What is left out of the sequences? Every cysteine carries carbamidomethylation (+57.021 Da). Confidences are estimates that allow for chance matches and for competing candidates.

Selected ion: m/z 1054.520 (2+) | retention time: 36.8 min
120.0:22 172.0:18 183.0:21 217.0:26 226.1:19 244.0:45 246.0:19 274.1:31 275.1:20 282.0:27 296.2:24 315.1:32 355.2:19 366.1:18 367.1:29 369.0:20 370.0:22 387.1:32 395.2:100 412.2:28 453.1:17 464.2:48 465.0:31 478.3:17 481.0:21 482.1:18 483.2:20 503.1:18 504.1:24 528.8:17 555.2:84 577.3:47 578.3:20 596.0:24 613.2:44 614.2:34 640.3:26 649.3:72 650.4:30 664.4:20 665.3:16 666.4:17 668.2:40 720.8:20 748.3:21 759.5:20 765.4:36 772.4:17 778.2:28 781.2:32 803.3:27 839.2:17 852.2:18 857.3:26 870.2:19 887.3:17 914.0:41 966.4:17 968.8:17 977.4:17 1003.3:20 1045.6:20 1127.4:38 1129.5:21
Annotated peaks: 275.1 y2 +KK; 649.3 y5 +PNY; 778.2 y6 +E; 1127.4 y9 +SFD; 664.4 y11^2 +AE; 720.8 y12^2 +L; 857.3 y14^2 +CI; 914.0 y15^2 +L; 183.0 b2 +(-17.03)-QA; 282.0 b3 +V; 395.2 b4 +L; 555.2 b5 +C; 668.2 b6 +I; 781.2 b7 +L; 367.1 a4; 640.3 a6; 1045.6 precursor-18^2; 120.0 imm(F); 650.4 y5 isotope
Interpretation: (-17.03)-QAVLCILAESFDEPNYKK
Estimated confidence: high, 99%
Modifications: cyclisation to pyroglutamate on the N-terminus; Share of listed intensity explained: 39%; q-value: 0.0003; From protein: Small ribosomal subunit protein eS12 (RpS12, P80455); Position in protein: 53-70; Taxon: Drosophila melanogaster; Order taken from the database: Q1-A2, A8-E9, S10-D12, P14-Y16

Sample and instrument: The study covers Drosophila melanogaster and Homo sapiens. The study identifies INTS13 germline variants in families with an oral-facial-digital ciliopathy and tests how they affect Integrator complex assembly. These runs are affinity pull-downs from nuclear extracts of S2 cells expressing tagged wild-type INTS13, the two patient-derived INTS13 variants, or INTS15, compared with control pull-downs, to identify co-purifying Integrator subunits. Experimental condition: strain: S2. The peptides come from proteins digested with trypsin. Instrument = Orbitrap Fusion. Fragment masses are of low resolution, good to about 0.5 m/z.